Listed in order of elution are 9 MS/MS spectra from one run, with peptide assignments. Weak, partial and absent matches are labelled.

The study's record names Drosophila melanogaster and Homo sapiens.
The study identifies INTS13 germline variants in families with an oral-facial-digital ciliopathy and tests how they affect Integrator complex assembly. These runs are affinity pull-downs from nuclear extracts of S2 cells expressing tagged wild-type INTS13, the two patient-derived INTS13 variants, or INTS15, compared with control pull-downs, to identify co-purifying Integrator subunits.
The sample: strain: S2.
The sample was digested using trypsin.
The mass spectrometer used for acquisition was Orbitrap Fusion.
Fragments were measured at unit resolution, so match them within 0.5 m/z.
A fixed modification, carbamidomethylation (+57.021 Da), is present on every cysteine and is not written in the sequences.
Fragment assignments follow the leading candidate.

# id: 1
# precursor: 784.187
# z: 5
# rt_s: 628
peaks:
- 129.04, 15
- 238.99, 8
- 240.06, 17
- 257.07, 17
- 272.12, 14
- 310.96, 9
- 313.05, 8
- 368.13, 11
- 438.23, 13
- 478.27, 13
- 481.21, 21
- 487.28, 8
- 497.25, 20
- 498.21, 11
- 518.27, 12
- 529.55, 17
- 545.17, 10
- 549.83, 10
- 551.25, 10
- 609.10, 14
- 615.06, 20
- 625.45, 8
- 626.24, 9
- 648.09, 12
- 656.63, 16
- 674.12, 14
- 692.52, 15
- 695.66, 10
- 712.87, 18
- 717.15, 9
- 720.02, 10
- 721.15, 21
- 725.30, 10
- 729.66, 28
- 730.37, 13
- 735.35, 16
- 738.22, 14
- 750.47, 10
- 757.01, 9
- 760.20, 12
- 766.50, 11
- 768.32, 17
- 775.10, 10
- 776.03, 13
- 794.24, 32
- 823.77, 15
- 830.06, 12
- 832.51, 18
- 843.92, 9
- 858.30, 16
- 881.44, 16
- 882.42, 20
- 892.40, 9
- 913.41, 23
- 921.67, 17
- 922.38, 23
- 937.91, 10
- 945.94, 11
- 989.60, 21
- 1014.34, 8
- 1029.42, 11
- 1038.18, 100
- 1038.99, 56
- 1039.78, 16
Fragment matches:
ion	m/z
y2 +PR	272.12
y4 +PK	497.25
y5 +Q	625.45
y7 +QQ	881.44
y17++	989.60
y18++ +P	1038.18
b5	545.17
b7 +GD	717.15
b9++ +KQ	487.28
b10++ +Q	551.25
b15++	794.24
b19++	1014.34
y19+++ or y6-H2O	735.35
Call: DASRN[+0.9840]GDKQQAGTQQQQPSQVQQQQAAQQQQPKPR, 90%
Protein match: Fragile X messenger ribonucleoprotein 1 homolog (Fmr1, Q9NFU0)

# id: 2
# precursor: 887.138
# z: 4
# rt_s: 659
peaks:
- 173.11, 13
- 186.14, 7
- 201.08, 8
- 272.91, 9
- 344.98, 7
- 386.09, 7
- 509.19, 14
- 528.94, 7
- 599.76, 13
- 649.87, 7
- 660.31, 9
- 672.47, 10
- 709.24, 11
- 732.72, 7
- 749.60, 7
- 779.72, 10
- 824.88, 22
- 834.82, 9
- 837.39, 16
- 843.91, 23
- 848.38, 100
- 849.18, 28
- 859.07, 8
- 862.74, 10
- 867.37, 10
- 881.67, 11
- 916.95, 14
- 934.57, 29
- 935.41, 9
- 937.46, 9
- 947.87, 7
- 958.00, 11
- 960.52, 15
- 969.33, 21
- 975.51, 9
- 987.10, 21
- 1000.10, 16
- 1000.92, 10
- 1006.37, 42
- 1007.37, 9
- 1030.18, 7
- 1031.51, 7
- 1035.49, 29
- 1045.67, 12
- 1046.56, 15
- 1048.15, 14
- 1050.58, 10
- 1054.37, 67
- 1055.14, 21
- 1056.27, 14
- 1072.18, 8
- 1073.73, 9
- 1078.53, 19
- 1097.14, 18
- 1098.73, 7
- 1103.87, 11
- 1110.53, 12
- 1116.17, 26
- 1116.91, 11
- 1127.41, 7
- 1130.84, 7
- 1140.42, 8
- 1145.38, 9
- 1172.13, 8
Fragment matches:
ion	m/z
y10	1073.73
y19++	916.95
y20++ +S	960.52
y23++ +N[+0.9840]GN	1103.87
y30+++	934.57
y33+++ +GSA	1006.37
y35+++ +GS	1054.37
y37+++ +GA	1097.14
b2 +LS	201.08
b21-H2O++	848.38
a2	173.11
Call: LSGGAGSGSAGSGHEGAN[+0.9840]GNSGGAGSNTTNSGGESPRPMR, 40% or LSGGAGSGSAGSGHEGANGNSGGAGSNTTN[+0.9840]SGGESPRPMR, 15% or LSGGAGSGSAGSGHEGANGN[+0.9840]SGGAGSNTTNSGGESPRPMR, 15% or LSGGAGSGSAGSGHEGANGNSGGAGSN[+0.9840]TTNSGGESPRPMR, 10%
The fragments leave the site open.
Protein match: Protein enabled (ena, Q8T4F7)

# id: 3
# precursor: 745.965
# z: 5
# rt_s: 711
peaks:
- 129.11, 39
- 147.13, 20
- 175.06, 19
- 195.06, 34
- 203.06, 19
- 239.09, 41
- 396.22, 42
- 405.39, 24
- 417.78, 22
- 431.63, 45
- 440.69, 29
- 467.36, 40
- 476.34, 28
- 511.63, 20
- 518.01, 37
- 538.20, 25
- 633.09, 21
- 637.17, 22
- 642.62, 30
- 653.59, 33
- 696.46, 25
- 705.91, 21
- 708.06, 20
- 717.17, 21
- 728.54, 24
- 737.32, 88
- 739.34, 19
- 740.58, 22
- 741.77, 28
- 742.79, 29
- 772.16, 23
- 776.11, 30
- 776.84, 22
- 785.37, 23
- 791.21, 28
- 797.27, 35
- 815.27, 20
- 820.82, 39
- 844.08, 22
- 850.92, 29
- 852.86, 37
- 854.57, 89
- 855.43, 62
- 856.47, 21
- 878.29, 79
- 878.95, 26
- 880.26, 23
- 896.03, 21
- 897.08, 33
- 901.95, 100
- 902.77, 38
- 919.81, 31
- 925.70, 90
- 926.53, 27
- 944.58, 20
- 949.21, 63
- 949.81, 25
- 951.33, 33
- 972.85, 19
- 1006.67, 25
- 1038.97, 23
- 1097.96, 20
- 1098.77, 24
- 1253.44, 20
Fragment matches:
ion	m/z
y1 +R	175.06
y17++	1097.96
y19+++ +GH	797.27
y20+++ +A	820.82
y21+++ +T	854.57
y22+++ +A	878.29
y23+++ +A	901.95
y24+++ +A	925.70
y25+++ +A	949.21
y27+++ +TA	1006.67
b2 +GH	195.06
b5 +NTG	467.36
b6 +A	538.20
b7 +V	637.17
b9++ +AT	405.39
b10++ +A	440.69
b11 +A	951.33
b11++	476.34
b21++	944.58
b10 or b20++	880.26
Call: GHNTGAVATAAAAATAGHTQQQLQQQHHHQNQQQR at M+1, 98%
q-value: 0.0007
Protein match: Transcription factor E2f1 (E2f1, Q27368)

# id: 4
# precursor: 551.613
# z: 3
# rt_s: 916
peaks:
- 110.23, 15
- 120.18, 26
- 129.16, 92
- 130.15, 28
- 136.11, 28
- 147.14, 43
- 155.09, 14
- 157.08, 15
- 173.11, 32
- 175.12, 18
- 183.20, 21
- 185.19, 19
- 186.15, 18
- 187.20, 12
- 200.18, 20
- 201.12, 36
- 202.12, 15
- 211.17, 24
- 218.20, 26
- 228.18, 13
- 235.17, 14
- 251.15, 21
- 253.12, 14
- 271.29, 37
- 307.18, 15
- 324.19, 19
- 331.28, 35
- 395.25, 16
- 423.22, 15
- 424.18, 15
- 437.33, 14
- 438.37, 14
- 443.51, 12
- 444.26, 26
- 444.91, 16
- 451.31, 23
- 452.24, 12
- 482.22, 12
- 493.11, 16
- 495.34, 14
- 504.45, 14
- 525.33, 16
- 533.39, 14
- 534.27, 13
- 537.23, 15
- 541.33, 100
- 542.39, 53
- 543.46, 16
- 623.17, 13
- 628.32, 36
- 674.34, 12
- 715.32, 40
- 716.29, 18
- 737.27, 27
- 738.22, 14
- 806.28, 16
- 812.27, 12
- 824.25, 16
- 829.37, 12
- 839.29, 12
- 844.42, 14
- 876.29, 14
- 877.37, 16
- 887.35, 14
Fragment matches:
ion	m/z
y1 +K	147.14
y2 +A	218.20
y3 +L	331.28
y4 +L	444.26
y5 +P	541.33
y5++	271.29
y6 +S	628.32
y7 +S	715.32
b2 +AE	201.12
b4 +LH	451.31
b7 +N[+0.9840]GN	737.27
b8 +S	824.25
y1-H2O	129.16
y2-H2O	200.18
a2	173.11
a4	423.22
y7 13C	716.29
b7 13C	738.22
Call: AELHN[+0.9840]GNSNSSPLLAK, 75% or AELHNGN[+0.9840]SNSSPLLAK, 10%
The fragments leave the site open.

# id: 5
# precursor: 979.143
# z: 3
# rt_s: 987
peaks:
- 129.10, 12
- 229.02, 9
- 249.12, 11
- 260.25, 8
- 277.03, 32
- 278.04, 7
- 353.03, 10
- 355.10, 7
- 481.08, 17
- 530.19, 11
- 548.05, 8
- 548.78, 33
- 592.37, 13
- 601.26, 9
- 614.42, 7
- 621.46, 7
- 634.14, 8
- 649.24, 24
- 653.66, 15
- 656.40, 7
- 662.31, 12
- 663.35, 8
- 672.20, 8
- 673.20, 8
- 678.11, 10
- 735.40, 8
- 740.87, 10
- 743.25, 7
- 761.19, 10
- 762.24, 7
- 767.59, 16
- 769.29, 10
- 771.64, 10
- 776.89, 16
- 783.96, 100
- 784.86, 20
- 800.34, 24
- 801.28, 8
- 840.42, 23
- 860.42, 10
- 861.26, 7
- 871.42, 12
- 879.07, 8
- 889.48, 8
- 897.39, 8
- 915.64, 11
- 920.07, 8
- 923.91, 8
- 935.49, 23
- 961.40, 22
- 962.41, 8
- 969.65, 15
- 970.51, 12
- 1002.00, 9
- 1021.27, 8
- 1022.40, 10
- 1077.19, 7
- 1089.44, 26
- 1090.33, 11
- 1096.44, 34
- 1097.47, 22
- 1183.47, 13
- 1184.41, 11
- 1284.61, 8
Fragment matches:
ion	m/z
y5	530.19
y6 +A	601.26
y7 +A	672.20
y8 +A	743.25
y9 +G	800.34
y10 +A	871.42
y12 +PQ	1096.44
y12++	548.78
y13 +S	1183.47
y13++	592.37
y14 +T	1284.61
y17++ +SAV	771.64
b3 +SQH	353.03
b4 +Q	481.08
b6 +PA	649.24
b10	1021.27
b13++ +PST	653.66
b15++ +SS	740.87
b19++	920.07
y9 13C	801.28
y12 13C	1097.47
y13 13C	1184.41
Call: SQHQPAPGAM[+15.9949]PSTSSAVTSPQAGAAAGLQGR at M+1, 90% or SQHQPAP[+15.9949]GAMPSTSSAVTSPQAGAAAGLQGR at M+1, 5%
The fragments leave the site open.
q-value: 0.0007
Protein match: Nuclear RNA export factor 1 (sbr, Q9U1H9)

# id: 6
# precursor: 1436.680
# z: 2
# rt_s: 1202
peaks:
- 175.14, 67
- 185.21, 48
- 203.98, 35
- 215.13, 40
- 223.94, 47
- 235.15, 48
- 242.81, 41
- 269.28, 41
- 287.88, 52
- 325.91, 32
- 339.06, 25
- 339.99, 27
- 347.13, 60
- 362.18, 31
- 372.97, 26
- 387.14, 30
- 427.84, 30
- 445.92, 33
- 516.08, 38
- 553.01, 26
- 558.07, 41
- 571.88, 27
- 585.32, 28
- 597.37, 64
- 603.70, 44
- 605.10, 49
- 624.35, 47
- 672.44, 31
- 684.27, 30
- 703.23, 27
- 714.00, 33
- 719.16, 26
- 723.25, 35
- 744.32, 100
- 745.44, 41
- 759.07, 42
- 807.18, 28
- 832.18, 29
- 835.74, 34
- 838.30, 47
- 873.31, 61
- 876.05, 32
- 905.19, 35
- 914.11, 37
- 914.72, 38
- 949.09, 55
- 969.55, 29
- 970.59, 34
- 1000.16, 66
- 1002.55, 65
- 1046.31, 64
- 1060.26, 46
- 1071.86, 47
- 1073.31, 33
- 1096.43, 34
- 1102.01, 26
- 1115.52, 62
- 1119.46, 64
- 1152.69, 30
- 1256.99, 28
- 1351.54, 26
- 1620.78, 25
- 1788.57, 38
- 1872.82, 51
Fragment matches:
ion	m/z
y1 +R	175.14
y2 +L	287.88
y7	744.32
y8 +E	873.31
y9 +E	1002.55
y10 +I	1115.52
y18++	914.72
y20++ +GN	1000.16
b6	585.32
b7 +S	672.44
b8 +S	759.07
b18	1620.78
y26-H2O++	1256.99
a2	185.21
y7 13C	745.44
Call: VLESGVSSN[+0.9840]GNGTTGSGDHIEEGTAVQLR, 55% or VLESGVSSNGN[+0.9840]GTTGSGDHIEEGTAVQLR, 25%
The fragments leave the site open.

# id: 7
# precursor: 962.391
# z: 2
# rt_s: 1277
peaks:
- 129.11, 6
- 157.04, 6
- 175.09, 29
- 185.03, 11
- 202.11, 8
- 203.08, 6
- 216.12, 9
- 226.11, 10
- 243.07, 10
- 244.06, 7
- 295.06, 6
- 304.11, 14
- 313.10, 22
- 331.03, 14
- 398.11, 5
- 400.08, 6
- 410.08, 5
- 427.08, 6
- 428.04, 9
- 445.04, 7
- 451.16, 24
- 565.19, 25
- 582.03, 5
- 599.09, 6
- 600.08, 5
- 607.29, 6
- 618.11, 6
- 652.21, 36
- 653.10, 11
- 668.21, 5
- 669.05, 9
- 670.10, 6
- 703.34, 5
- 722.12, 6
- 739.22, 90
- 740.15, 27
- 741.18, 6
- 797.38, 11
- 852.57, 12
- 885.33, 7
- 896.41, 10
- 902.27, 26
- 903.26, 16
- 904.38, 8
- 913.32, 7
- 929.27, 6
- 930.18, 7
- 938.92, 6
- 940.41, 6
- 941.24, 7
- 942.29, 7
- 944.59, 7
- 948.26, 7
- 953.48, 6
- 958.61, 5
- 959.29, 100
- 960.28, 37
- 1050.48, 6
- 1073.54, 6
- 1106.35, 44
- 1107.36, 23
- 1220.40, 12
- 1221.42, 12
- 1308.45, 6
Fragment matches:
ion	m/z
y1 +R	175.09
y2 +E	304.11
y3 +F	451.16
y4 +N	565.19
y5 +S	652.21
y6 +S	739.22
y7 +Y	902.27
y8 +G	959.29
y9 +F	1106.35
y10 +N[+0.9840]	1221.42
y11 +S	1308.45
y14++ +NNG	797.38
b3 +DSQ	331.03
b4 +N	445.04
y1-H2O	157.04
y7-NH3	885.33
y8-H2O	941.24
y8-NH3	942.29
b2-H2O	185.03
b3-H2O	313.10
b4-H2O	427.08
b4-NH3	428.04
b6-NH3	599.09
b9-NH3	948.26
precursor-H2O++	953.48
y5 13C	653.10
y6 13C	740.15
y7 13C	903.26
y8 13C	960.28
y9 13C	1107.36
Call: DSQNNGSN[+0.9840]FGYSSNFER, 65% or DSQNN[+0.9840]GSNFGYSSNFER, 25%
The fragments leave the site open.
Protein match: Eukaryotic initiation factor 4B (eIF4B, Q7PLL3)

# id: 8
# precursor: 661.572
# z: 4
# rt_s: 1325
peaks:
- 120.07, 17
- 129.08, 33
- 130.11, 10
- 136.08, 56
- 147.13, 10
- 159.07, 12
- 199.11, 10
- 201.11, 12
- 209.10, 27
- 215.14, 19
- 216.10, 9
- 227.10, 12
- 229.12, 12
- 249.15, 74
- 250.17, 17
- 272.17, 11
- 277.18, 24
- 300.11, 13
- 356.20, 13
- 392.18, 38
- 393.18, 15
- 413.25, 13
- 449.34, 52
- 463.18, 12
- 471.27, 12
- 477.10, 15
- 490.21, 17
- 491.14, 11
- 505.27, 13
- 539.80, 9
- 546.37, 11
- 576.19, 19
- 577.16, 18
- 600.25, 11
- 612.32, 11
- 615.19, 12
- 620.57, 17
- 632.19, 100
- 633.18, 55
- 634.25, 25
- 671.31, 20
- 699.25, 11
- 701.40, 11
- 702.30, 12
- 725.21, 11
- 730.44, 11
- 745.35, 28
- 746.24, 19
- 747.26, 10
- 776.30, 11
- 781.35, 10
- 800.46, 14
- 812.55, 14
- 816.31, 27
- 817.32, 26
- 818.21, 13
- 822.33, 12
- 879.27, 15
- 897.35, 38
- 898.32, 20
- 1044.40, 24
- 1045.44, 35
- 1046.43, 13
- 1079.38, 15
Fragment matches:
ion	m/z
y2 +PR	272.17
y4 +AK	471.27
y5 +E	600.25
y6 +A	671.31
y7 +E	800.46
y8 +P	897.35
y8++	449.34
y14++	776.30
y19++	1079.38
b2 +AH	209.10
b3 +F	356.20
b8++	490.21
b12++	730.44
b16+++	615.19
b10++ or y12++	620.57
y13++ or b11++	702.30
immonium F	120.07
immonium Y	136.08
y8 13C	898.32
Call: AHFEELDHLFYGTGQPEAEAKPR at M+1, 99%
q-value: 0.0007
Protein match: RE52507p (Incenp, Q8IGP7)

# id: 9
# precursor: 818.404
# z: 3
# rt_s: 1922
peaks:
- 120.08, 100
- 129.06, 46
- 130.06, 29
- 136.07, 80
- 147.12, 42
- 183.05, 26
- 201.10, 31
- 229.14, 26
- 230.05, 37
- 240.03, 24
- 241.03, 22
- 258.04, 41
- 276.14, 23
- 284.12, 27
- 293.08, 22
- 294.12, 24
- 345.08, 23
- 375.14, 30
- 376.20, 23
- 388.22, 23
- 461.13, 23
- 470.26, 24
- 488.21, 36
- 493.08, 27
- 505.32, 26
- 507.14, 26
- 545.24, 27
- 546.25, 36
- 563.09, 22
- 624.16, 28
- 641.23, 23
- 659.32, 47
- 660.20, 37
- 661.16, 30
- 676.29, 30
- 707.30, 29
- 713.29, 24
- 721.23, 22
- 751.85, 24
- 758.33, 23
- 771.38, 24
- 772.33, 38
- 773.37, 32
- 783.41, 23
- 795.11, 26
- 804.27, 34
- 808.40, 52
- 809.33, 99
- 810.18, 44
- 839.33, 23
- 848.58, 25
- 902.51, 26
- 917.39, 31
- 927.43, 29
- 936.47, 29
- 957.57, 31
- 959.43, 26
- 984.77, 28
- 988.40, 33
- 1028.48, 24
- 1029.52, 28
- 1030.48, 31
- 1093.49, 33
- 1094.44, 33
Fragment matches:
ion	m/z
y1 +K	147.12
y2 +F	294.12
y4 +NV	507.14
y6 +AE	707.30
y7 +T	808.40
y10 +GDI	1093.49
y13++ +QGF	713.29
b6	641.23
b9 +QST	957.57
b10 +A	1028.48
y1-H2O	129.06
y2-H2O	276.14
y3-H2O	375.14
b8-NH3	839.33
immonium F	120.08
Call: QGLN[+0.9840]NLQSTAQGFGDITAENVFK, 45% or QGLNN[+0.9840]LQSTAQGFGDITAENVFK, 40%
The fragments leave the site open.
Protein match: Replication factor C subunit 2 (RfC4, P53034)